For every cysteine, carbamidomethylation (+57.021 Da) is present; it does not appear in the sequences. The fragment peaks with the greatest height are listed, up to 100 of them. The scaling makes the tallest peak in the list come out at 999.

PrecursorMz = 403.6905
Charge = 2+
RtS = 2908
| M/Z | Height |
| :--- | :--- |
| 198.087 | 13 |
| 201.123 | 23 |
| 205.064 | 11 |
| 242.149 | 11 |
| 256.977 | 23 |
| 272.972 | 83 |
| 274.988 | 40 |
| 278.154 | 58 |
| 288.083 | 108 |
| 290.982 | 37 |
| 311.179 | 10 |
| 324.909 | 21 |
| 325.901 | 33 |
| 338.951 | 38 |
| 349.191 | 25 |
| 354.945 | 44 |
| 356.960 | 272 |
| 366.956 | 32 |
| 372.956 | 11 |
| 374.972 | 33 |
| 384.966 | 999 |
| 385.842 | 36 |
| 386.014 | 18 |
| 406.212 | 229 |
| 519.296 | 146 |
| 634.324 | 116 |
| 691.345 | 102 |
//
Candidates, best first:
1) N(+0.98)GDLGAMK 99%
PTMs: deamidation on N1
Backbone bonds with an ion: 6 of 7
From protein: Centrosomal protein of 85 kDa (CEP85, Q6P2H3)
Position in protein: 132-139
Organism: Homo sapiens
Order taken from the database: M7-K8
Peak annotations: 278.154 = y2 | 349.191 = y3 | 406.212 = y4 | 519.296 = y5 | 634.324 = y6 | 691.345 = y7 | 288.083 = b3 | 242.149 = internal LGA

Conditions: The specimen is from Homo sapiens. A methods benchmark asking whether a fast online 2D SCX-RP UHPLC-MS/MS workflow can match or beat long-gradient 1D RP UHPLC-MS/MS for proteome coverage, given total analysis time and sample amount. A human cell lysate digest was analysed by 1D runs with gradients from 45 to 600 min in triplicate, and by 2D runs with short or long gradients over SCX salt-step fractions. Conditions of this sample: run type: fraction series; material: cell lysate tryptic digest; method: 2D SCX-RP UHPLC-MS/MS, long gradients; fraction: SCX 5 mM salt step. Digestion was done with trypsin. The spectra were recorded with HCD fragmentation.